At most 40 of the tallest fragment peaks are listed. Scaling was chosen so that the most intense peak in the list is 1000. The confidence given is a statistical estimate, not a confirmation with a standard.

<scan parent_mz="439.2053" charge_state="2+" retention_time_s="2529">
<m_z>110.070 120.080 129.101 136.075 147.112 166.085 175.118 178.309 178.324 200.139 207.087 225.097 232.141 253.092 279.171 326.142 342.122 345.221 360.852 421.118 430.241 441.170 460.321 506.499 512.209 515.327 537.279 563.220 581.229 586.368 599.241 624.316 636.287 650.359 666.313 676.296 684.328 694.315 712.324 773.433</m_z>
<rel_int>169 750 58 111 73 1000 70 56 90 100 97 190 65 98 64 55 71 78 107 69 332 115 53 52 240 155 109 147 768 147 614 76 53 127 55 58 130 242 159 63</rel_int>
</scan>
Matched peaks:
* 166.085 = y1 +F
* 279.171 = y2 +I
* 225.097 = b2 +HS
* 326.142 = b3 +T
* 441.170 = b4 +D
* 512.209 = b5 +A
* 599.241 = b6 +S
* 712.324 = b7 +I
* 207.087 = b2-H2O
* 581.229 = b6-H2O
* 694.315 = b7-H2O
* 684.328 = a7
* 110.070 = imm(H)
* 120.080 = imm(F)
Interpretation: HSTDASIF (confidence 99%)
Intensity explained: 65%
Bonds covered: 6 of 7
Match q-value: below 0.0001
Observed mass: 876.396 Da
Termini: one end was not made by the enzyme

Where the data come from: Organisms in this study: Yarrowia lipolytica and Rhodotorula toruloides. Sample conditions: strain: IFO0880; material: cells; method: label-free data-dependent acquisition, Orbitrap Fusion Lumos. Proteolysis was carried out with trypsin. For these spectra the fragmentation method was HCD.